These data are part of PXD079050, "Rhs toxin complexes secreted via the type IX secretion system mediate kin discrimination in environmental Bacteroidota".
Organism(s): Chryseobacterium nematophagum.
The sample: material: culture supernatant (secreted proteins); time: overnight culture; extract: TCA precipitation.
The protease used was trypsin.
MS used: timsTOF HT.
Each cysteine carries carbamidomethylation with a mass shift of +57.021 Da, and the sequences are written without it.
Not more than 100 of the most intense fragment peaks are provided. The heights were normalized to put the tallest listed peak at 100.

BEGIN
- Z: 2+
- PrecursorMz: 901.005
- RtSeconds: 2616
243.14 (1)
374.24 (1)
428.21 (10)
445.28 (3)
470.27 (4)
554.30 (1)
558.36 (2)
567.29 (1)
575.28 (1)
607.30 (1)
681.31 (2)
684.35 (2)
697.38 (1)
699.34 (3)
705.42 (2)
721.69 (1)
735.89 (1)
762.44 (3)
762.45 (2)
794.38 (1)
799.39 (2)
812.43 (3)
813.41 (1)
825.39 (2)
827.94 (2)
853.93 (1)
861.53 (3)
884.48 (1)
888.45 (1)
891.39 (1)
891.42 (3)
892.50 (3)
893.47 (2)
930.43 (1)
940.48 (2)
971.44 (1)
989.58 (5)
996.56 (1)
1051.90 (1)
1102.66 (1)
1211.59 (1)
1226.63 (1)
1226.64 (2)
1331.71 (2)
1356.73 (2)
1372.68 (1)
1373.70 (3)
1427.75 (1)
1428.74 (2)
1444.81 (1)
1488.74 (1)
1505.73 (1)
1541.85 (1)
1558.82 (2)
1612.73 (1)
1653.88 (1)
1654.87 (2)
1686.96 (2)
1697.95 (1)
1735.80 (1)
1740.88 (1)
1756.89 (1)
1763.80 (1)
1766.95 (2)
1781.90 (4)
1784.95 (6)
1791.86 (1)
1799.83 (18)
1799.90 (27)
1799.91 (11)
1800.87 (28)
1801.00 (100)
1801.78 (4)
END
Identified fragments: 243.14: b2+ | 374.24: y3+ | 445.28: y4+ | 470.27: b4+ | 558.36: y5+ | 567.29: b5-NH3+ | 699.34: b6+ | 705.42: y6+ | 762.45: y7+ | 812.43: b7+ | 827.94: b15++ | 861.53: y8+ | 892.50: p-NH3++ | 940.48: b8+ | 989.58: y9+ | 1102.66: y10+ | 1226.63: b11-NH3+ | 1331.71: y12+ | 1356.73: b12+ | 1427.75: b13+ | 1428.74: b13+ iso1 | 1444.81: y13+ | 1541.85: y14-NH3+ | 1654.87: b15+ | 1686.96: y15+ | 1801.00: p+
Leading candidate: NKNLNDIQVGFIALNK
Assignment confidence: 99%
Other candidates: none close
Mods: none
Formula: C80H133N23O24
Calculated mass: 1799.9894 Da
Explained intensity: 48%
Bond coverage: 13 of 15
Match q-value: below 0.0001
Order taken from the database: N5-D6, L14-N15